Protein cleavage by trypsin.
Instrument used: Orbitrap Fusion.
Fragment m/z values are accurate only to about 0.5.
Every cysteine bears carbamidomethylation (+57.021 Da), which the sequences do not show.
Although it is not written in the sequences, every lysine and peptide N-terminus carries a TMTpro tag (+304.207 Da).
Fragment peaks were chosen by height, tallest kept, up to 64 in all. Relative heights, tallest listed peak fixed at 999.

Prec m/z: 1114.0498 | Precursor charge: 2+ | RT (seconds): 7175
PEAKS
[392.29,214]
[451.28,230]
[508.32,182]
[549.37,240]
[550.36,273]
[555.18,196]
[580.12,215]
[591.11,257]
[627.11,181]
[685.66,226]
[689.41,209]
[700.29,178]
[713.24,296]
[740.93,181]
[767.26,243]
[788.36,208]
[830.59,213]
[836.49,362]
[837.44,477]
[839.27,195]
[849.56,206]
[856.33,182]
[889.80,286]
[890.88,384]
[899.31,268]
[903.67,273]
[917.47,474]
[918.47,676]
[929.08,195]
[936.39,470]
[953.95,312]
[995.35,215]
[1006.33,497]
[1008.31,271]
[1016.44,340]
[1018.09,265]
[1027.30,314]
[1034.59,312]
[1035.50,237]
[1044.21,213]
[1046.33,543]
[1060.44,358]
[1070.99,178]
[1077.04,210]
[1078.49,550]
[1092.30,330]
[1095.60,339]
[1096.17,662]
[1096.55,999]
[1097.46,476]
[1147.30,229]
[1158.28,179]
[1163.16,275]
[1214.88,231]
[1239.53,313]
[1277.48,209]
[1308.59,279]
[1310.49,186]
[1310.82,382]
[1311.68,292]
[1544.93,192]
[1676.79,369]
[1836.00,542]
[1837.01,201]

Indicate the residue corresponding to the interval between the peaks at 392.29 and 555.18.
The gap amounts to 162.89; the matching residue is tyrosine (Y) at residue mass 163.06.

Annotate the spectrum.
  392.29 y3 +PEF
  555.18 y4 +Y
  830.59 y6 +FQ
  917.47 y7 +S
  1016.44 y8 +V
  836.49 b5
  1310.82 b9
  1544.93 b11 +SF
  1836.00 b13 +QY
  1311.68 b9 isotope
  1837.01 b13 isotope

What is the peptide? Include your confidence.
EIMASEVFVSFQYPEF
Reliability: 99%
Not ruled out: none found